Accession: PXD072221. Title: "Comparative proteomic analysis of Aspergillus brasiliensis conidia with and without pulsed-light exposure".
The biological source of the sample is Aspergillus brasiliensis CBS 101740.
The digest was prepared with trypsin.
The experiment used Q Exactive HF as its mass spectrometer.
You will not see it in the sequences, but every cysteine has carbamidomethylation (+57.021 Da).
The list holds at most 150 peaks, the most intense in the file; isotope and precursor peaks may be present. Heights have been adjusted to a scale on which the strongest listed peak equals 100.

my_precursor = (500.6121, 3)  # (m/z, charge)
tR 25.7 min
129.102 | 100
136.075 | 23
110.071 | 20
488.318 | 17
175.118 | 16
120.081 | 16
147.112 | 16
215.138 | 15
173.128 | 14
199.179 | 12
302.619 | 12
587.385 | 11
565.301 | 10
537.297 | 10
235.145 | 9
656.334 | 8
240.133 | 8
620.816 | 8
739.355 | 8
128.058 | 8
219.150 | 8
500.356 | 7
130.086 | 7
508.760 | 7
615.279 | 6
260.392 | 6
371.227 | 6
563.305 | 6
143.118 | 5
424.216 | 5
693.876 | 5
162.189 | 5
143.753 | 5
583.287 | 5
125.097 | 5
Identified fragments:
- y1 +K, 147.112
- y3 +NY, 424.216
- y4 +I, 537.297
- y9²⁺, 508.760
- y10²⁺ +L, 565.301
- y12²⁺ +KE, 693.876
- b3 +LKE, 371.227
- y1-H2O, 129.102
- y1-NH3, 130.086
- y11-H2O²⁺, 620.816
- imm(H), 110.071
- imm(Y), 136.075
Sequence: LKELGADHVINYK [99%]
Mods: none | Molecular formula: C68H110N18O20 | Theoretical neutral mass: 1498.8144 Da | Mass error: +0.1 ppm | Matched intensity: 51% | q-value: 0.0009 | Protein: Enoyl reductase (ER) domain-containing protein (ASPBRDRAFT_126966, A0A1L9UHT2) | Location: 206-218 | Taxon: Aspergillus brasiliensis | Measured neutral mass: 1498.814 Da | Residues the ladder does not order: K2-E3, G5-V9, N11-Y12